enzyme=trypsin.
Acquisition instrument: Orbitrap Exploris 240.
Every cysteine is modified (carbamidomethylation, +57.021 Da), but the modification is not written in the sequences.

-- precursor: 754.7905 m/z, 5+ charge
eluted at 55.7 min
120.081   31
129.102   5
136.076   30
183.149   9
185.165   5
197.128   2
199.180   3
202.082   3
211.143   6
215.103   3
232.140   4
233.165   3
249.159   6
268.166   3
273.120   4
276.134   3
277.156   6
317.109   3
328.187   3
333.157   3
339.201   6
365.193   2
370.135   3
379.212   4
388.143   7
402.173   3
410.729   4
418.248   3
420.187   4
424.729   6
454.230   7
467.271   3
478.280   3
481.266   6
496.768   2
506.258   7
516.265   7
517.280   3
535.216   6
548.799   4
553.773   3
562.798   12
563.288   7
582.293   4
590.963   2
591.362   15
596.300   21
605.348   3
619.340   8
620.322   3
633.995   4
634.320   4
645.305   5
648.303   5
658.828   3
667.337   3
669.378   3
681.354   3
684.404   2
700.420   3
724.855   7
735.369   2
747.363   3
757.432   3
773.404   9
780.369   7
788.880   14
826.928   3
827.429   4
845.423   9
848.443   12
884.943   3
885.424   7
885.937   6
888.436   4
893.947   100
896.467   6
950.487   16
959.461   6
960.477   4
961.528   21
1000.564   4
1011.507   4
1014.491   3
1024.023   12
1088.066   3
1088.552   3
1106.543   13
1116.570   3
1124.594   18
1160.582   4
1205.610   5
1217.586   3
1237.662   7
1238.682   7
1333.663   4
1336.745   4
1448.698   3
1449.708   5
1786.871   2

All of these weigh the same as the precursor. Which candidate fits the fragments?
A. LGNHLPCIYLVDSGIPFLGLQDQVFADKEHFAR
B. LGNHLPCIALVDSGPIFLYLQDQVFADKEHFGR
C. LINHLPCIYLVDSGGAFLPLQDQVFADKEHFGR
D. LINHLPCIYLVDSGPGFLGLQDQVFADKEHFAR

C. Matched ions (b and y): 1 for A, 16 for B, 37 for C and 14 for D.

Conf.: almost certain, 99%
Fragment matches:
232.140 y2
379.212 y3
516.265 y4
645.305 y5
773.404 y6
888.436 y7
959.461 y8
1106.543 y9
553.773 y9++
1205.610 y10
1333.663 y11
667.337 y11++
1448.698 y12
724.855 y12++
788.880 y13++
845.423 y14++
1786.871 y15
893.947 y15++
596.300 y15+++
950.487 y16++
633.995 y16+++
1024.023 y17++
1088.066 y19++
1116.570 y20++
1217.586 y22++
478.280 b4
591.362 b5
848.443 b7
424.729 b7++
961.528 b8
481.266 b8++
1124.594 b9
562.798 b9++
1237.662 b10
619.340 b10++
1336.745 b11
826.928 b15++
658.828 y11-NH3++
780.369 y13-NH3++
884.943 y15-H2O++
885.424 y15-NH3++
199.180 a2
183.149 int(LP-CO)
202.082 int(SGG)
211.143 int(LP)
215.103 int(VD)
249.159 int(IY-CO)
273.120 int(SGGA)
276.134 int(GAF)
277.156 int(IY)
317.109 int(DSGG)
328.187 int(LVD)
333.157 int(GGAF)
339.201 int(PLQ)
365.193 int(INH)
454.230 int(PLQD)
681.354 int(PLQDQV)
120.081 Imm-F
136.076 Imm-Y
827.429 b15++ 13C
1449.708 y12 13C